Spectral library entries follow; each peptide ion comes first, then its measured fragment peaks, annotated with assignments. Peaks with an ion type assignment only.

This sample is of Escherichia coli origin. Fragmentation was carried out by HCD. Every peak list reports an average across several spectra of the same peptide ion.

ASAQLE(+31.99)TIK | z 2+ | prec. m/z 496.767
74.061	15	Imm-T
84.045	25	Imm-Q-NH3
84.081	80	Imm-K-NH3
86.097	100	Imm-L/I
101.071	36	Imm-Q
129.102	98	y1-H2O
130.086	28	y1-NH3
131.081	55	a2
141.066	14	b2-H2O
147.113	46	y1
159.076	68	b2
212.102	30	b3-H2O
230.115	7	b3
260.197	8	y2
287.136	8	int(SAQ)
358.172	11	b4
361.246	8	y3
400.225	7	int(SAQL)
471.255	7	b5
635.360	10	y5
Assignment confidence: high

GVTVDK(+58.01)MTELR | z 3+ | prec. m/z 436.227
104.053	1	Imm-M
129.102	100	a2
157.097	21	b2
157.109	1	y1-H2O
158.092	3	y1-NH3
175.118	21	y1
240.133	2	b3-H2O
258.144	3	b3
288.202	19	y2
417.245	5	y3
418.224	5	y6++
518.292	18	y4
649.331	20	y5
Assignment confidence: high